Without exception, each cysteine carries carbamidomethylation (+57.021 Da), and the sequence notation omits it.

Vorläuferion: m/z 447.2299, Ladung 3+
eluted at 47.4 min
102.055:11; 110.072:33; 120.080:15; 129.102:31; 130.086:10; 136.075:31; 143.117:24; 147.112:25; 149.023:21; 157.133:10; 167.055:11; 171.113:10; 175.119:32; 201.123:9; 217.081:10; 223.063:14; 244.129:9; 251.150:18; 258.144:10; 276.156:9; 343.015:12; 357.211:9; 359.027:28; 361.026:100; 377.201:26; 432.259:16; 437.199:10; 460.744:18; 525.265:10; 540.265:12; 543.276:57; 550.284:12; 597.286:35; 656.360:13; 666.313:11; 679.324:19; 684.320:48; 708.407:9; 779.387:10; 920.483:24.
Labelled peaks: y1 (147.112), y2 (276.156), y3 (377.201), y4 (540.265), y5 (597.286), y6 (684.320), b2 (244.129), b3 (357.211), b5 (543.276), b6 (656.360), y1-H2O (129.102), y1-NH3 (130.086), y2-H2O (258.144), y6-H2O (666.313), y7-H2O (779.387), b5-H2O (525.265), imm(E) (102.055), imm(Y) (136.075)
Rank 1: KDIGELSGYTEK - near certain
Modifications: none
Calculated mass: 1338.6667 Da
Precursor error: +0.9 ppm
Share of listed intensity explained: 45%
Protein: Proton/glutamate symport protein (BATR1942_19815, A0ABM5M416)
Location: 109-120
Protein's organism: Bacillus atrophaeus
Precursor neutral mass: 1338.668 Da

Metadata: Organism(s): Bacillus atrophaeus ATCC 9372. Recorded for this sample: strain: ATCC 9372; material: spores; extract: SDS-PAGE single band, trypsin digest. Protein cleavage by trypsin. Instrument | Q Exactive HF.